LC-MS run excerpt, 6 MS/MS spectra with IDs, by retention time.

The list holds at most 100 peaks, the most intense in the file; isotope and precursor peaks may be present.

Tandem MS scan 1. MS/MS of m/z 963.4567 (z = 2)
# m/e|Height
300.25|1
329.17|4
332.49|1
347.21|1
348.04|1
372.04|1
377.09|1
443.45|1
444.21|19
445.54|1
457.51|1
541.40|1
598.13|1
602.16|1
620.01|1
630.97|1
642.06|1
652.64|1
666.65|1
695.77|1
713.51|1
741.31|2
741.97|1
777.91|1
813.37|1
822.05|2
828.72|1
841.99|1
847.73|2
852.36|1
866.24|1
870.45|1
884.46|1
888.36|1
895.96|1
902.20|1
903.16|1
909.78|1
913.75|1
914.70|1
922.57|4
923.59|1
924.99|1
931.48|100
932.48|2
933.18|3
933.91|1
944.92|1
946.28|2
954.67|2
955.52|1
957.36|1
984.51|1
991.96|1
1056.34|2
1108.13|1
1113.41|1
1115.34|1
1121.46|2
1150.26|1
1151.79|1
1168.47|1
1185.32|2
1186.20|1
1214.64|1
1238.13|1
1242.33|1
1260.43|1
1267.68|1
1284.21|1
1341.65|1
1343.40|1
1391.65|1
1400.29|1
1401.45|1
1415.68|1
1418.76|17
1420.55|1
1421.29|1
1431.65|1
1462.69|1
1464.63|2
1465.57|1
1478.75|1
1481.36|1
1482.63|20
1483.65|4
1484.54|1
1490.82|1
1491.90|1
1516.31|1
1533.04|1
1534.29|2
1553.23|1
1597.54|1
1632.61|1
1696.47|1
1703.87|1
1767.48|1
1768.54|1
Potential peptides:
1. [TMT6plex]-VDPTVENEETFM[Oxidation]NR: strong
Chemical formula: C78[13C]4H129N20[15N]O30S
Theoretical neutral mass: 1924.9039 Da
Backbone bonds with an ion: 4 of 13
Taxon: Homo sapiens
Labelled peaks: 329.17 = b_1+; 444.21 = b_2+; 1056.34 = y_8+; 1185.32 = y_9+; 1186.20 = y_9+ isotope; 1482.63 = y_12+; 1483.65 = y_12+ isotope

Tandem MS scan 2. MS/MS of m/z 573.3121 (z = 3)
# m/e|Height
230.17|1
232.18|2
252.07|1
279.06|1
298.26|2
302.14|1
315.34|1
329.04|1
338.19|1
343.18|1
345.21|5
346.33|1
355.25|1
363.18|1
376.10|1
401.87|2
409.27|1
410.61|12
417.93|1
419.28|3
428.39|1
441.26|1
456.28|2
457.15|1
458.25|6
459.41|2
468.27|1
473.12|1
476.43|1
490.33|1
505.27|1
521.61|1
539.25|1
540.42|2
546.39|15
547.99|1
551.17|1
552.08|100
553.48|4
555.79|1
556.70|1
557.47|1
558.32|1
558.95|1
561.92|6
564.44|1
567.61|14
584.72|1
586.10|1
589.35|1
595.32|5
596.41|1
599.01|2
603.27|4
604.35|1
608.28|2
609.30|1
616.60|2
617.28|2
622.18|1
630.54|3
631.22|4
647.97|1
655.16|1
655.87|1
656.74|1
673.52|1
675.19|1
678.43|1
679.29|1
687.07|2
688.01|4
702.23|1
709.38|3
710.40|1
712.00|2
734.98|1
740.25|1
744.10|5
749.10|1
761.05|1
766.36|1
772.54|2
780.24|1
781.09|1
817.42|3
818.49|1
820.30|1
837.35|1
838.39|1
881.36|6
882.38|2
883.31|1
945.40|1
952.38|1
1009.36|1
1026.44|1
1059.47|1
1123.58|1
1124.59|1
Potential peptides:
1. [TMT6plex]-IIM[Oxidation]YDQNHLLGR: very strong
Chemical formula: C73[13C]4H125N20[15N]O21S
Theoretical neutral mass: 1716.9184 Da
Backbone bonds with an ion: 7 of 11
Taxon: Homo sapiens
Labelled peaks: 232.18 = y_2+; 298.26 = y_5++; 345.21 = y_3+; 410.61 = y_7-NH3++ or y_7-H2O++; 419.28 = y_7++; 458.25 = y_4+; 459.41 = y_4+ isotope; 553.48 = b_7-H2O++; 567.61 = parent-H2O+++; 595.32 = y_5+; 596.41 = y_5+ isotope; 603.27 = b_3+; 604.35 = b_3+ isotope; 709.38 = y_6+; 710.40 = y_6+ isotope; 744.10 = b_10++; 881.36 = b_5+; 882.38 = b_5+ isotope

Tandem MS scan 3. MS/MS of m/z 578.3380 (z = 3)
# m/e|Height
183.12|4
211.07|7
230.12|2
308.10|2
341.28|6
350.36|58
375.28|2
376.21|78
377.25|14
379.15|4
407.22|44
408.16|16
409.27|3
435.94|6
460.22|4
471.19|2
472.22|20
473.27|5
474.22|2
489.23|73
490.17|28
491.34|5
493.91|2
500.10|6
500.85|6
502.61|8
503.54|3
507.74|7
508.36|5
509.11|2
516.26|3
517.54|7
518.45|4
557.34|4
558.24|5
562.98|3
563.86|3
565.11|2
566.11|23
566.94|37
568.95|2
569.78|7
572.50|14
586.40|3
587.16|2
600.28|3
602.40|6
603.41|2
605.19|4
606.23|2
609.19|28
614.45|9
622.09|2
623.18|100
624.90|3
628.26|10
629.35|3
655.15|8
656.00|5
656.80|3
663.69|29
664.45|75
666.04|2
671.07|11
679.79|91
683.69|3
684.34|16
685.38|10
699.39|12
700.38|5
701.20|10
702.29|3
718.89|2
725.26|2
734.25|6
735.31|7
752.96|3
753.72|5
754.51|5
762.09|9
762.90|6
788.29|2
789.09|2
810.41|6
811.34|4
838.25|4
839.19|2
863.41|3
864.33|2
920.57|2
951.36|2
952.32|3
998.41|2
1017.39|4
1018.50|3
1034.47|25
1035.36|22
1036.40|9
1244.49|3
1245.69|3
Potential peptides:
1. [TMT6plex]-YLPGPLQDMLK[TMT6plex]: very strong
Chemical formula: C75[13C]8H135N15[15N]2O20S
Theoretical neutral mass: 1731.9999 Da
Backbone bonds with an ion: 7 of 10
Taxon: Homo sapiens
Labelled peaks: 376.21 = y_1+; 377.25 = y_1+ isotope; 472.22 = y_2-NH3+; 473.27 = y_2-NH3+ isotope; 489.23 = y_2+; 490.17 = y_2+ isotope; 566.11 = y_8++; 572.50 = parent-H2O+++; 602.40 = y_3-H2O+; 614.45 = y_9++; 623.18 = b_9++; 671.07 = y_10++; 679.79 = b_10++; 735.31 = y_4+; 863.41 = y_5+

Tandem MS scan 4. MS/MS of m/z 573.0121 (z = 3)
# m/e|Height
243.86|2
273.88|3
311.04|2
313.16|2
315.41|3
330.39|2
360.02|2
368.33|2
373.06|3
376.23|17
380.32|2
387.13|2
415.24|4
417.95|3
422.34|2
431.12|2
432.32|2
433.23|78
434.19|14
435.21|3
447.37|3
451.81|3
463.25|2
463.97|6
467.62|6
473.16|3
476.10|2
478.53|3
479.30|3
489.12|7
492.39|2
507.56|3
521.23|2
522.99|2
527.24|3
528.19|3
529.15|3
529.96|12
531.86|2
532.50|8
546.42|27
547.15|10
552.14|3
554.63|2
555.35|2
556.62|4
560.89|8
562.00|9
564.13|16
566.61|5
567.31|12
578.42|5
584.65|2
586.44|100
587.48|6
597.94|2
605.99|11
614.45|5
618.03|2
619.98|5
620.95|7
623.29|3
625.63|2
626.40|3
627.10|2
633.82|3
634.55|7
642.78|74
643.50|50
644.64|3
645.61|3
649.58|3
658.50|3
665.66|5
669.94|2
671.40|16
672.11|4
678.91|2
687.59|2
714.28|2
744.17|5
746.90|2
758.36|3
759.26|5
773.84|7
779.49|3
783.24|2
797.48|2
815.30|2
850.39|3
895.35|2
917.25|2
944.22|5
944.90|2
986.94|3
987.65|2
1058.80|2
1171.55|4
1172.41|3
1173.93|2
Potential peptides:
1. [TMT6plex]-SDQVITAINGIK[TMT6plex]: strong
2. [TMT6plex]-SDQVITAINIGK[TMT6plex]: very weak
The peaks leave doubt about the order of one residue pair.
Chemical formula: C70[13C]8H135N17[15N]2O23
Theoretical neutral mass: 1716.0187 Da
Backbone bonds with an ion: 4 of 11
Taxon: Homo sapiens
Labelled peaks (best match): 376.23 = y_1+; 529.96 = y_8++; 546.42 = y_3+; 567.31 = parent-H2O+++; 586.44 = b_9++; 605.99 = b_10-H2O++; 643.50 = y_10++; 671.40 = b_11++; 1171.55 = b_9+; 1172.41 = b_9+ isotope

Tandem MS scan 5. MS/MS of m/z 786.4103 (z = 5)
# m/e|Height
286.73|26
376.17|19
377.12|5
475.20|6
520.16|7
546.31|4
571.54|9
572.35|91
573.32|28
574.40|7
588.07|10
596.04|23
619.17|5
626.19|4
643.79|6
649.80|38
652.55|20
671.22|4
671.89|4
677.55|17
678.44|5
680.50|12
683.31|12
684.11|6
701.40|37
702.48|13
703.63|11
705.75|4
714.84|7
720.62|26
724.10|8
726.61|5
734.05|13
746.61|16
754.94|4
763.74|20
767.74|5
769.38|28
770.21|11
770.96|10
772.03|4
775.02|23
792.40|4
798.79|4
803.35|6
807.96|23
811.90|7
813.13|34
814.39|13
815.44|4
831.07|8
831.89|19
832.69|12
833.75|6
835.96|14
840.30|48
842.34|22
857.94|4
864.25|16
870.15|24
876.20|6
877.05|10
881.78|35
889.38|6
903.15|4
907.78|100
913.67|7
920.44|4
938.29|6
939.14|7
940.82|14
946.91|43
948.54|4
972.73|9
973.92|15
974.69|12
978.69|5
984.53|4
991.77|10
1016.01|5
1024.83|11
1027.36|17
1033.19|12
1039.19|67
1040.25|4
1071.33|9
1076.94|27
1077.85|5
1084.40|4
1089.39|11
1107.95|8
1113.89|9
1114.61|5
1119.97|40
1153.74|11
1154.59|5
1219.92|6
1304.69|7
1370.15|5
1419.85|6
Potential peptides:
1. [TMT6plex]-K[TMT6plex]PTTDEGTASSEVNATEEMSTLVNYIEPVK[TMT6plex]: very strong
Chemical formula: C161[13C]12H282N37[15N]3O60S
Theoretical neutral mass: 3927.0279 Da
Backbone bonds with an ion: 17 of 29
Taxon: Homo sapiens
Labelled peaks: 286.73 = y_3++; 376.17 = y_1+; 377.12 = y_1+ isotope; 475.20 = y_2+; 546.31 = y_7++; 572.35 = y_3+; 573.32 = y_3+ isotope; 596.04 = y_8++; 652.55 = y_9++; 680.50 = b_9++; 683.31 = y_4-H2O+; 684.11 = y_4-H2O+ isotope; 701.40 = y_4+; 702.48 = y_4+ isotope; 746.61 = y_11++; 814.39 = y_5+; 815.44 = y_5+ isotope; 831.89 = b_12++; 881.78 = b_13++; 973.92 = b_15++; 984.53 = b_5-NH3+; 991.77 = y_15++; 1024.83 = b_16++; 1027.36 = y_16++; 1089.39 = b_17++; 1153.74 = b_18++

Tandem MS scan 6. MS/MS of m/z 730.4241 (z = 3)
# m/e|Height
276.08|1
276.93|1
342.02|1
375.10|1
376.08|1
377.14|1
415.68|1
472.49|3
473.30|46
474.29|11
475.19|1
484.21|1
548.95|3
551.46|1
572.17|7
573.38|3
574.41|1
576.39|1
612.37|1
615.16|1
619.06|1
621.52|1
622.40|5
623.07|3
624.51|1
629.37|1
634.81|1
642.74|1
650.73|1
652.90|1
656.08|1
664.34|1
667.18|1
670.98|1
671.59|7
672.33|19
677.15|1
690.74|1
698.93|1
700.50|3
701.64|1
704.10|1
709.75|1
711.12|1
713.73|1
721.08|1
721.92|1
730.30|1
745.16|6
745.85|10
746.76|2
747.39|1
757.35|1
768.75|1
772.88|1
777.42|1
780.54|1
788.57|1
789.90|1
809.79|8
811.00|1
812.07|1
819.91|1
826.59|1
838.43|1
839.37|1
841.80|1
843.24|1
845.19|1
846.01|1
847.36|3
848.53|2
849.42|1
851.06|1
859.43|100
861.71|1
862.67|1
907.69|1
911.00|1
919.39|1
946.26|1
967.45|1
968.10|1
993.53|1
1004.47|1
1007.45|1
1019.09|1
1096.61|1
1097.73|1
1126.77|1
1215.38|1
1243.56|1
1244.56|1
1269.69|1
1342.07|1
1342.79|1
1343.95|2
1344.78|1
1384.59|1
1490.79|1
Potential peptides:
1. [TMT6plex]-GPVELLEEFVFQVPK[TMT6plex]: strong
Chemical formula: C99[13C]8H167N19[15N]2O27
Theoretical neutral mass: 2188.2549 Da
Backbone bonds with an ion: 6 of 14
Taxon: Homo sapiens
Labelled peaks: 473.30 = y_2+; 474.29 = y_2+ isotope; 548.95 = b_8++; 572.17 = y_3+; 622.40 = b_9++; 672.33 = b_10++; 700.50 = y_4+; 701.64 = y_4+ isotope; 745.85 = b_11++; 809.79 = b_12++; 847.36 = y_5+; 848.53 = y_5+ isotope; 859.43 = b_13++

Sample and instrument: The sample is from Homo sapiens. Sample details: material: nuclear lysate; extract: streptavidin enrichment of biotin-tagged chromatin proteins. Digest: trypsin. Fragment spectra were generated by CID and measured on LTQ Orbitrap. MS2 resolution: low (0.5 m/z tolerance).